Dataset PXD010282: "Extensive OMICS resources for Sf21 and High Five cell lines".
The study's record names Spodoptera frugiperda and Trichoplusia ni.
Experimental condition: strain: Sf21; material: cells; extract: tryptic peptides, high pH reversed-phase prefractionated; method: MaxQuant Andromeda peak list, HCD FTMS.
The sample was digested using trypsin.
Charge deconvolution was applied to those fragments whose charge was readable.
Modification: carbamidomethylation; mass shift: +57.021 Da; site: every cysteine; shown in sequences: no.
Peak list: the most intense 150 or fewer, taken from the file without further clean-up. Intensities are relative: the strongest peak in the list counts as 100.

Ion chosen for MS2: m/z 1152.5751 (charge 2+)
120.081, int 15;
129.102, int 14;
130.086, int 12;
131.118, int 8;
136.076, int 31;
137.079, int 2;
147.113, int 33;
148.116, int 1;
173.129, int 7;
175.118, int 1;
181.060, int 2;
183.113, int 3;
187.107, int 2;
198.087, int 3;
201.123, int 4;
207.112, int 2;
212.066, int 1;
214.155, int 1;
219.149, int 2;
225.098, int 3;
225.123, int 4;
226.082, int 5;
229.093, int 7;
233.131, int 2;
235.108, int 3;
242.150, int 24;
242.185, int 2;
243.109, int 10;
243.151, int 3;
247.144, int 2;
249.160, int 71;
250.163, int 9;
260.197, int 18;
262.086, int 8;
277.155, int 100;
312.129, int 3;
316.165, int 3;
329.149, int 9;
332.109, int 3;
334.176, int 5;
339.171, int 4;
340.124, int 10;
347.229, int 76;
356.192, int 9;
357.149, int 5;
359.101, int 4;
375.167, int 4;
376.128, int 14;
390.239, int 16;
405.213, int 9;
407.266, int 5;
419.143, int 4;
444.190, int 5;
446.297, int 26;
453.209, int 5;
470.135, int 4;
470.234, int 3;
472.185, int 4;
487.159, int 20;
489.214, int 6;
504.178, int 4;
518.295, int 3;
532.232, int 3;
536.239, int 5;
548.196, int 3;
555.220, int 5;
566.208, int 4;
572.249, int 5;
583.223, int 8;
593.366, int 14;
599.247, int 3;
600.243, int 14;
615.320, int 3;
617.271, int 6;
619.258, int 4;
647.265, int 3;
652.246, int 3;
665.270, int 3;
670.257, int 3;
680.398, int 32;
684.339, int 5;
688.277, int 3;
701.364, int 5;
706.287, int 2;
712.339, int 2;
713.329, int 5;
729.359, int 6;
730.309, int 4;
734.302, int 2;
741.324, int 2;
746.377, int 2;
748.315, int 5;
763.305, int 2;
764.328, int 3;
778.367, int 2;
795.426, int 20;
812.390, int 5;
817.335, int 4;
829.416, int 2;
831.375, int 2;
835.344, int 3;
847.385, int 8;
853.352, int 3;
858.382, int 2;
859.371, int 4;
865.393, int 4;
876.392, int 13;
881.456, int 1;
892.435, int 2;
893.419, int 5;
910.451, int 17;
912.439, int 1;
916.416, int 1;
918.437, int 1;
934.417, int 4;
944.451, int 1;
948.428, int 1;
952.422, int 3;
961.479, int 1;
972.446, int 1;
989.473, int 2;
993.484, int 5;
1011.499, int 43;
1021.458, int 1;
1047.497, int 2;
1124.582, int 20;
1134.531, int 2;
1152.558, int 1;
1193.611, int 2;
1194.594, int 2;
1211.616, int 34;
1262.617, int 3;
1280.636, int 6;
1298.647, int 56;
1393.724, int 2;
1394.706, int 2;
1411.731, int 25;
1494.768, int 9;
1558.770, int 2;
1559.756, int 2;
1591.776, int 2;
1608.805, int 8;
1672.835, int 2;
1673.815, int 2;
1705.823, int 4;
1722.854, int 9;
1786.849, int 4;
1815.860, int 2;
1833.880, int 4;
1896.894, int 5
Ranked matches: {"LYLQNNM[Oxidation]LSSLTDDSFVSLK": "very high"}
Mods: oxidation on M7
Molecular formula: C101H162N24O35S
Calculated monoisotopic mass: 2303.1355 Da
Precursor error: +0.1 ppm
Matched intensity: 76%
Backbone bonds with an ion: 17 of 19
Order not shown by the fragments: L1-Y2
Identified fragments: 147.113 = y(1); 260.197 = y(2); 347.229 = y(3); 446.297 = y(4); 593.366 = y(5); 680.398 = y(6); 795.426 = y(7); 910.451 = y(8); 1011.499 = y(9); 1124.582 = y(10); 1211.616 = y(11); 1298.647 = y(12); 1411.731 = y(13); 1558.770 = y(14); 1786.849 = y(16); 277.155 = b(2); 390.239 = b(3); 518.295 = b(4); 746.377 = b(6); 893.419 = b(7); 1394.706 = b(12); 129.102 = y(1)-H2O; 130.086 = y(1)-NH3; 242.185 = y(2)-H2O; 892.435 = y(8)-H2O; 993.484 = y(9)-H2O; 1193.611 = y(11)-H2O; 1194.594 = y(11)-NH3; 1280.636 = y(12)-H2O; 1393.724 = y(13)-H2O; 1494.768 = y(14)-CH4SO; 1608.805 = y(15)-CH4SO; 1722.854 = y(16)-CH4SO; 1896.894 = y(17)-H2O; 615.320 = b(5)-NH3; 729.359 = b(6)-NH3; 829.416 = b(7)-CH4SO; 876.392 = b(7)-NH3; 989.473 = b(8)-NH3; 249.160 = a(2); 173.129 = internal LS-CO; 183.113 = internal LS-H2O; 187.107 = internal VS; 201.123 = internal LS; 207.112 = internal SF-CO; 214.155 = internal LQ-CO; 219.149 = internal FV-CO; 229.093 = internal NN; 235.108 = internal SF; 242.150 = internal LQ; 243.109 = internal QN; 247.144 = internal FV; 262.086 = internal NM[Oxidation]; 316.165 = internal SFV-H2O; 332.109 = internal TDD; 334.176 = internal SFV; 356.192 = internal LQN; 357.149 = internal QNN; 375.167 = internal NM[Oxidation]L; 376.128 = internal NNM[Oxidation]; 405.213 = internal YLQ; 419.143 = internal TDDS; 470.234 = internal LQNN; 489.214 = internal NNM[Oxidation]L; 120.081 = imm F; 136.076 = imm Y; 137.079 = imm Y M+1; 148.116 = y(1) M+1; 243.151 = internal LQ M+1; 250.163 = a(2) M+1